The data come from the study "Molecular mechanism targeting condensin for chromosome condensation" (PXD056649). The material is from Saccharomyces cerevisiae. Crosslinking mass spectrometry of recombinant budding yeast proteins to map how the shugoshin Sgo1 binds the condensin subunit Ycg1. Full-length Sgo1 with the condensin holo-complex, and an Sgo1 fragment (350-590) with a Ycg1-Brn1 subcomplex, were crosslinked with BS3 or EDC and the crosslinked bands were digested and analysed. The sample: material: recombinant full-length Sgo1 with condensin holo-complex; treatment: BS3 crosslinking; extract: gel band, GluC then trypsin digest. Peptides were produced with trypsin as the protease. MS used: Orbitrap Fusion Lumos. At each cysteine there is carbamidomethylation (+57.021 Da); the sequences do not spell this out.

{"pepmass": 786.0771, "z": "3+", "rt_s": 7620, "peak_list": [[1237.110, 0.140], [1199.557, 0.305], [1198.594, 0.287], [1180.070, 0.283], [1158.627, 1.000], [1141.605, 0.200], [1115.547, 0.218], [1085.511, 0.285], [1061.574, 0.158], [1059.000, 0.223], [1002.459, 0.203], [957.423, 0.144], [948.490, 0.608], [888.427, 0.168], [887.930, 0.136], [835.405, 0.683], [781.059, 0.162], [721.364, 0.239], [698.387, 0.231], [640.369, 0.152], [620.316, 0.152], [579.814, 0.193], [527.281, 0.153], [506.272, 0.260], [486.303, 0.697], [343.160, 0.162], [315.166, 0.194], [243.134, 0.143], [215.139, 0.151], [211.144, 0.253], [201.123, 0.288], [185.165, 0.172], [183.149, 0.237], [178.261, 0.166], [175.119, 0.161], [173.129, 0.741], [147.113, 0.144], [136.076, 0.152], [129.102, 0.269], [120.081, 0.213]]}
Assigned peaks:
| m/z | ion |
|---|---|
| 175.119 | y1 |
| 506.272 | y4 |
| 620.316 | y5 |
| 721.364 | y6 |
| 835.405 | y7 |
| 948.490 | y8 |
| 1061.574 | y9 |
| 1158.627 | y10 |
| 579.814 | y10(2+) |
| 343.160 | b4 |
| 527.281 | b6 |
| 640.369 | b7 |
| 1085.511 | b11 |
| 1198.594 | b12 |
| 1141.605 | y10-NH3 |
| 315.166 | a4 |
| 173.129 | LS-CO internal |
| 183.149 | LP-CO internal |
| 201.123 | LS internal |
| 211.144 | LP internal |
| 120.081 | Imm-F |
Proposed sequence: N[Deamidated]GGILALSDENLPIINTNPSFR
Confidence: probable
Alternatives: nothing close
Modified residues: deamidation on N1
Chemical formula: C103H166N28O35
Stretches of unproven order: N1-I4, L5-A6, S8-N11, P19-F21